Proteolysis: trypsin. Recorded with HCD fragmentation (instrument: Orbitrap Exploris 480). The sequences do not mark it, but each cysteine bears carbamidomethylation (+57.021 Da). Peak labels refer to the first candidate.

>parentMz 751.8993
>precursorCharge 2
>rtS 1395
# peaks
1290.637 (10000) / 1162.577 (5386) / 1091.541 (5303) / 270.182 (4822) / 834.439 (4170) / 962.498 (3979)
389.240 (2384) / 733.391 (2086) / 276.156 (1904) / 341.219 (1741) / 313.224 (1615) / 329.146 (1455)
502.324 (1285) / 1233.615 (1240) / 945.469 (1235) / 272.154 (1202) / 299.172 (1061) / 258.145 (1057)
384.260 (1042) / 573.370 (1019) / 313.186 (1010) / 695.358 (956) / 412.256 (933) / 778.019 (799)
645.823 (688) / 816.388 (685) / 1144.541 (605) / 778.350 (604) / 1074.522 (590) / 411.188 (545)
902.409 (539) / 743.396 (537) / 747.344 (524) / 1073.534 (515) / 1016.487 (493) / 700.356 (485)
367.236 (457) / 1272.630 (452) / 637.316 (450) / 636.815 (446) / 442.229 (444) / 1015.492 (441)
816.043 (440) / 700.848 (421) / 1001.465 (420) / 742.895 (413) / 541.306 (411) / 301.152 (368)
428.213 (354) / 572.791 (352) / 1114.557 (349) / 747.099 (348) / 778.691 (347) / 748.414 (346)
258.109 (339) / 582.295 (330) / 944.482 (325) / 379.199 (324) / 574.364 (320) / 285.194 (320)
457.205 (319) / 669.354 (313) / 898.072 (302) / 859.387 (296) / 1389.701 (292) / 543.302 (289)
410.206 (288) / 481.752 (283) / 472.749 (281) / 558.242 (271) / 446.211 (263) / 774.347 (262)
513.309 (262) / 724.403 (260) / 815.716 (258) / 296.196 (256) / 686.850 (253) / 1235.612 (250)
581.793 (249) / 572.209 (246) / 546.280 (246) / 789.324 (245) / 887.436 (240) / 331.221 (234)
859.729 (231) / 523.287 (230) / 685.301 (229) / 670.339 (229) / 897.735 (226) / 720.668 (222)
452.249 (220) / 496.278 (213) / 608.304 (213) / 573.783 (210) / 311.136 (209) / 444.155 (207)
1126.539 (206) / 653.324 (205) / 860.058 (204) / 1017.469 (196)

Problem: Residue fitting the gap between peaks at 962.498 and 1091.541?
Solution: The spacing comes out at 129.043. That corresponds to glutamate (E), residue mass 129.043.

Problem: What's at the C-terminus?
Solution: Residue: lysine (K).

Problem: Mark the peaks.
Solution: 276.156 (y2 +EK), 389.240 (y3 +L), 502.324 (y4 +L), 733.391 (y6 +CA), 834.439 (y7 +T), 962.498 (y8 +Q), 481.752 (y8 2+), 1091.541 (y9 +E), 1162.577 (y10 +A), 581.793 (y10 2+), 1233.615 (y11 +A), 1290.637 (y12 +G), 645.823 (y12 2+), 1389.701 (y13 +V), 695.358 (y13 2+), 270.182 (b3 +LVG), 341.219 (b4 +A), 412.256 (b5 +A), 669.354 (b7 +EQ), 1001.465 (b10 +TCA), 1114.557 (b11 +L), 258.145 (y2-H2O), 944.482 (y8-H2O), 945.469 (y8-NH3), 472.749 (y8-H2O 2+), 1073.534 (y9-H2O), 1074.522 (y9-NH3), 572.791 (y10-H2O 2+), 608.304 (y11-H2O 2+), 1272.630 (y12-H2O), 636.815 (y12-H2O 2+), 523.287 (b6-H2O), 313.224 (a4), 384.260 (a5), 742.895 (precursor-H2O 2+), 258.109 (internal EQ), 299.172 (internal VGAA), 311.136 (internal AEQ-H2O), 329.146 (internal AEQ), 582.295 (y10 2+ isotope), 637.316 (y12-H2O 2+ isotope), 743.396 (precursor-H2O 2+ isotope)

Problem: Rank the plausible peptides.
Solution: LVGAAEQTCALLEK
Probability: 99%